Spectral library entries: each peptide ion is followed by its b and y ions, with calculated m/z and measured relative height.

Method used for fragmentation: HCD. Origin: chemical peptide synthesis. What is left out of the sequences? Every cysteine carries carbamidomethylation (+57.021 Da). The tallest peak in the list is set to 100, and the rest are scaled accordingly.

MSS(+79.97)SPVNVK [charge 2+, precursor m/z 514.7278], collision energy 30
147.113 41 y1
219.080 38 b2
246.181 12 y2
278.676 42 y5 2+
360.224 25 y3
386.078 9 b3
449.208 6 y8 2+
459.293 9 y4
556.345 100 y5
643.377 51 y6
810.376 41 y7
897.408 24 y8

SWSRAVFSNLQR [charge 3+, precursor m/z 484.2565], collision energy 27
175.119 8 y1
274.119 14 b2
294.648 3 b5 2+
303.178 10 y2
309.172 3 y5 2+
344.182 5 b6 2+
382.706 5 y6 2+
416.262 11 y3
417.716 2 b7 2+
461.233 1 b8 2+
517.252 2 b4
530.305 20 y4
545.809 2 y9 2+
588.289 9 b5
589.325 100 y10 2+
617.337 38 y5
682.365 13 y11 2+
687.357 27 b6
764.405 19 y6
834.426 9 b7
863.473 1 y7
921.458 2 b8
1035.501 4 b9

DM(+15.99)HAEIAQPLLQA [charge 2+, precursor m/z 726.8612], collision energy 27
218.114 39 y2
331.198 17 y3
392.668 3 b7 2+
400.129 3 b3
456.698 24 b8 2+
471.166 6 b4
505.224 45 b9 2+
541.334 45 y5
561.766 30 b10 2+
600.208 14 b5
618.308 13 b11 2+
669.393 3 y6
682.337 4 b12 2+
713.292 21 b6
784.329 25 b7
912.388 100 b8
1009.441 2 b9
1122.525 31 b10
1235.609 22 b11

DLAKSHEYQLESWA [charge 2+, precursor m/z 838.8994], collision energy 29
229.118 55 b2
276.134 99 y2
300.155 22 b3
363.166 36 y3
391.196 4 b7 2+
428.250 5 b4
472.727 6 b8 2+
492.209 8 y4
515.282 7 b5
536.757 66 b9 2+
593.299 60 b10 2+
605.293 12 y5
652.341 18 b6
657.820 74 b11 2+
689.325 5 y11 2+
701.336 100 b12 2+
733.352 7 y6
781.384 39 b7
794.376 22 b13 2+
944.447 34 b8
1072.506 42 b9
1185.590 33 b10
1249.548 4 y10
1314.632 41 b11
1377.643 2 y11
1401.664 26 b12

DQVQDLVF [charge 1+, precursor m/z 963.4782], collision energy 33
244.093 100 b2
343.161 76 b3
471.220 10 b4
586.247 31 b5
699.331 13 b6

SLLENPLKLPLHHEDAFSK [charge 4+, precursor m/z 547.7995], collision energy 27
147.113 2 y1
201.123 11 b2
234.145 1 y2
417.193 4 y7 2+
452.250 1 y4
485.723 2 y8 2+
544.635 5 y14 3+
582.649 11 y15 3+
590.791 3 y10 2+
625.664 13 y16 3+
647.333 2 y11 2+
663.358 100 y17 3+
696.320 1 y6
701.053 4 y18 3+
711.380 3 y12 2+
767.922 1 y13 2+
816.449 9 y14 2+
833.379 2 y7
873.470 5 y15 2+

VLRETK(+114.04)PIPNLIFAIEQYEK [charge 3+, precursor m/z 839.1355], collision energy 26
147.113 2 y1
276.155 3 y2
369.261 3 b3
421.248 9 b6 2+
439.219 3 y3
469.775 7 b7 2+
526.317 64 b8 2+
567.277 8 y4
574.843 5 b9 2+
599.351 8 b5
631.864 15 b10 2+
688.406 54 b11 2+
696.320 16 y5
732.890 60 y12 2+
744.948 39 b12 2+
809.404 20 y6
818.483 13 b13 2+
837.959 4 y14 2+
841.489 31 b6
854.001 8 b14 2+
880.441 31 y7
1027.510 100 y8
1051.626 72 b8
1140.594 35 y9
1253.678 9 y10
1367.721 4 y11
1375.806 3 b11
1464.773 51 y12

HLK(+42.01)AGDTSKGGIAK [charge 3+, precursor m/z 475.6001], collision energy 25
147.113 36 y1
211.132 1 b3 2+
218.150 19 y2
246.650 2 b4 2+
251.150 40 b2
275.161 2 b5 2+
287.190 6 y6 2+
330.706 9 y7 2+
332.674 4 b6 2+
381.229 100 y8 2+
383.198 9 b7 2+
388.255 2 y4
421.256 13 b3
438.743 4 y9 2+
445.277 38 y5
467.254 6 y10 2+
492.293 10 b4
502.772 16 y11 2+
519.272 2 b10 2+
547.783 12 b11 2+
549.314 6 b5
573.372 16 y6
587.825 93 y12 2+
604.325 18 b12 2+
639.844 33 b13 2+
644.367 51 y13 2+
660.404 17 y7
664.341 56 b6
761.452 8 y8
765.389 13 b7
852.421 17 b8
933.500 4 y10
1004.537 7 y11